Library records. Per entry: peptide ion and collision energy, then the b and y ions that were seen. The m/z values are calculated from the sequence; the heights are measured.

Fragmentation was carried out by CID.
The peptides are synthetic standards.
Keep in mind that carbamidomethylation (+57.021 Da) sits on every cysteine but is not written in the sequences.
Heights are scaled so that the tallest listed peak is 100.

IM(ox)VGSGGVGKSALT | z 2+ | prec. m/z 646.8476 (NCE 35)
233.150 (6%) "y2"
261.127 (11%) "b2"
304.187 (2%) "y3"
360.195 (8%) "b3"
391.219 (2%) "y4"
417.217 (4%) "b4"
495.258 (3%) "b11++"
504.249 (5%) "b5"
516.788 (13%) "y12++"
519.314 (5%) "y5"
530.776 (42%) "b12++"
561.270 (5%) "b6"
576.335 (21%) "y6"
587.318 (100%) "b13++"
590.306 (4%) "y13++"
618.292 (6%) "b7"
675.404 (4%) "y7"
717.360 (24%) "b8"
732.425 (6%) "y8"
774.381 (4%) "b9"
789.446 (14%) "y9"
876.479 (8%) "y10"
902.476 (7%) "b10"
933.500 (19%) "y11"
989.508 (5%) "b11"
1032.568 (33%) "y12"
1060.546 (39%) "b12"
1173.630 (4%) "b13"

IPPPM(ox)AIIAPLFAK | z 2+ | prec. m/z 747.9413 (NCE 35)
575.355 (4%) "y5"
594.346 (6%) "y11++"
623.322 (1%) "b6"
642.873 (100%) "y12++"
646.392 (3%) "y6"
691.399 (81%) "y13++"
736.406 (2%) "b7"
759.476 (3%) "y7"
849.490 (2%) "b8"
872.560 (2%) "y8"
920.527 (5%) "b9"
1130.664 (2%) "b11"
1187.686 (5%) "y11"
1277.733 (2%) "b12"
1284.738 (33%) "y12"
1348.770 (1%) "b13"

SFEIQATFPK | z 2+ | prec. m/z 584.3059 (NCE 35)
235.108 (38%) "b2"
244.166 (35%) "y2"
346.192 (3%) "y6++"
364.150 (42%) "b3"
391.234 (85%) "y3"
467.256 (16%) "y8++"
477.234 (32%) "b4"
492.282 (26%) "y4"
540.790 (7%) "y9++"
563.319 (51%) "y5"
605.293 (16%) "b5"
676.330 (16%) "b6"
691.377 (80%) "y6"
777.378 (55%) "b7"
804.461 (78%) "y7"
924.446 (42%) "b8"
933.504 (100%) "y8"
1021.499 (8%) "b9"

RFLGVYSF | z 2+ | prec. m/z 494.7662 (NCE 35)
166.086 (28%) "y1"
253.118 (34%) "y2"
304.177 (3%) "b2"
368.711 (3%) "b6++"
412.227 (23%) "b7++"
416.182 (76%) "y3"
417.261 (22%) "b3"
474.282 (3%) "b4"
572.271 (4%) "y5"
573.351 (100%) "b5"
685.356 (1%) "y6"
736.414 (51%) "b6"
823.446 (49%) "b7"

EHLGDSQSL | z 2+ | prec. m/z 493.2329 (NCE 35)
219.134 (76%) "y2"
267.109 (8%) "b2"
347.193 (6%) "y3"
380.193 (8%) "b3"
384.170 (8%) "b7++"
427.686 (87%) "b8++"
428.712 (31%) "y8++"
434.225 (11%) "y4"
437.214 (9%) "b4"
552.241 (18%) "b5"
606.273 (5%) "y6"
639.273 (9%) "b6"
719.357 (9%) "y7"
767.332 (100%) "b7"
854.364 (56%) "b8"
856.416 (2%) "y8"

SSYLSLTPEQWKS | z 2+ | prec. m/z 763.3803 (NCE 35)
234.145 (7%) "y2"
338.135 (9%) "b3"
420.224 (9%) "y3"
451.219 (11%) "b4"
538.251 (8%) "b5"
548.283 (11%) "y4"
594.817 (5%) "y10++"
651.335 (21%) "b6"
676.348 (12%) "y11++"
677.325 (10%) "y5"
710.859 (4%) "b12++"
719.864 (13%) "y12++"
752.383 (20%) "b7"
774.378 (100%) "y6"
849.435 (2%) "b8"
875.426 (78%) "y7"
978.478 (6%) "b9"
988.510 (23%) "y8"
1075.542 (38%) "y9"
1106.536 (15%) "b10"
1188.626 (6%) "y10"
1292.616 (40%) "b11"
1351.689 (4%) "y11"

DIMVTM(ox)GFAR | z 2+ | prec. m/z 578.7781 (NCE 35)
175.119 (10%) "y1"
229.118 (22%) "b2"
246.156 (13%) "y2"
349.668 (6%) "y6++"
360.159 (36%) "b3"
393.224 (6%) "y3"
399.202 (4%) "y7++"
450.246 (22%) "y4"
459.227 (30%) "b4"
464.723 (99%) "y8++"
521.265 (100%) "y9++"
560.275 (43%) "b5"
597.281 (16%) "y5"
698.329 (85%) "y6"
707.310 (10%) "b6"
764.332 (6%) "b7"
797.397 (43%) "y7"
911.400 (13%) "b8"
928.438 (38%) "y8"
982.437 (13%) "b9"

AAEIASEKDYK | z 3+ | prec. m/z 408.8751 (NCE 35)
143.081 (8%) "b2"
272.124 (2%) "b3"
310.176 (19%) "y2"
385.208 (4%) "b4"
420.709 (3%) "y7++"
458.225 (14%) "b9++"
477.251 (12%) "y8++"
541.772 (100%) "y9++"
577.290 (16%) "y10++"

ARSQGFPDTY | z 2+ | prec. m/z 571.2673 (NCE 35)
182.081 (5%) "y1"
283.129 (6%) "y2"
372.693 (2%) "b7++"
443.236 (5%) "b4"
480.730 (31%) "b9++"
495.209 (79%) "y4"
500.258 (3%) "b5"
642.277 (2%) "y5"
647.326 (100%) "b6"
699.298 (2%) "y6"
744.379 (1%) "b7"
859.406 (8%) "b8"
914.389 (2%) "y8"
960.453 (12%) "b9"

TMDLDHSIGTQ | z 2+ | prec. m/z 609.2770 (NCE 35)
233.095 (14%) "b2"
248.124 (9%) "y2"
305.146 (27%) "y3"
348.122 (20%) "b3"
357.150 (2%) "b6++"
400.666 (4%) "b7++"
418.230 (9%) "y4"
435.719 (5%) "y8++"
457.208 (4%) "b8++"
461.206 (7%) "b4"
485.719 (4%) "b9++"
493.233 (7%) "y9++"
505.262 (9%) "y5"
536.242 (46%) "b10++"
558.753 (46%) "y10++"
576.233 (23%) "b5"
642.321 (9%) "y6"
713.292 (12%) "b6"
757.348 (20%) "y7"
800.324 (11%) "b7"
870.432 (12%) "y8"
913.408 (100%) "b8"
970.430 (25%) "b9"
985.458 (57%) "y9"
1071.478 (80%) "b10"

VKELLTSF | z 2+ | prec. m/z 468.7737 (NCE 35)
166.086 (29%) "y1"
228.171 (20%) "b2"
253.118 (72%) "y2"
292.194 (3%) "b5++"
354.166 (65%) "y3"
357.213 (8%) "b3"
386.234 (7%) "b7++"
419.239 (2%) "y7++"
580.334 (6%) "y5"
583.381 (100%) "b5"
684.429 (49%) "b6"
709.377 (30%) "y6"
771.461 (36%) "b7"
837.472 (7%) "y7"

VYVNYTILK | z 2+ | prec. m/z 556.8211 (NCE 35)
260.197 (3%) "y2"
263.139 (39%) "b2"
362.207 (9%) "b3"
373.281 (3%) "y3"
425.755 (5%) "y7++"
474.329 (10%) "y4"
476.250 (5%) "b4"
507.287 (7%) "y8++"
637.392 (11%) "y5"
639.314 (4%) "b5"
740.361 (2%) "b6"
751.435 (38%) "y6"
850.503 (100%) "y7"
853.445 (3%) "b7"
966.529 (3%) "b8"
1013.567 (7%) "y8"